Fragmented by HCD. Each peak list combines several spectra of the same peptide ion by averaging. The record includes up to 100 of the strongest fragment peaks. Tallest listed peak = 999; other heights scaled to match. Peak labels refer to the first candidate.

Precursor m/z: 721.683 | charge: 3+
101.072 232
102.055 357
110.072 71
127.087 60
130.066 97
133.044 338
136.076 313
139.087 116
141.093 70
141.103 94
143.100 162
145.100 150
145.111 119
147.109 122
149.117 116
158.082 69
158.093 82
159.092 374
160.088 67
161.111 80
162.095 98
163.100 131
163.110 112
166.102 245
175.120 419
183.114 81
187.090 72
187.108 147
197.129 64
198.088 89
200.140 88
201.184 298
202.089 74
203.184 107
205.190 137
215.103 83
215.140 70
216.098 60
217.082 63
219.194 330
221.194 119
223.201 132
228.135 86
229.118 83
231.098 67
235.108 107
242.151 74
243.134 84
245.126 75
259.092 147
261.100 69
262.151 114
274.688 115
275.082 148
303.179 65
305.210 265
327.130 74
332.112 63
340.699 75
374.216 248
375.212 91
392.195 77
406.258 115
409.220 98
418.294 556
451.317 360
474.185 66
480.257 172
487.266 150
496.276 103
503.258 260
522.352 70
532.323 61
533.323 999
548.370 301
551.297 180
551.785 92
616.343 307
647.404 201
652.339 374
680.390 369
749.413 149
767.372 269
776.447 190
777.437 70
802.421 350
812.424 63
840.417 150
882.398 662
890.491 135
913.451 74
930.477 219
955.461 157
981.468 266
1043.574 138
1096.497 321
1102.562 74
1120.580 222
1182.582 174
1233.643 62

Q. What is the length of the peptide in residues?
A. Residue count: 16.

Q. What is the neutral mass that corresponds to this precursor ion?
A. 2162.027 Da. Working: subtract the proton mass 1.00728 from the m/z, then multiply by 3.

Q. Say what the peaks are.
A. imm. C(cam) (133.04), y1-NH3 (158.09), y1 (175.12), y2-NH3 (245.13), y2 (262.15), intact tag (305.21), int N(deam)DT (332.11), y3-NH3 (392.20), y3 (409.22), b1 (418.29), y4 (480.26), b2 (533.32), y5 (551.30), y6 (652.34), b3 (680.39), y7 (767.37), a4 (812.42), b4 (840.42), y8 (882.40), y9 (981.47), y10 (1096.50), b7 (1182.58)

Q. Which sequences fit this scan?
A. (itraq8)-LDFC(cam)NLDVN(deam)DTAAFSR
Certainty: 99%

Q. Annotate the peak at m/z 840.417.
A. The ion observed at m/z 840.417 is b4. It represents the first 4 residues (LDFC), charge 1+.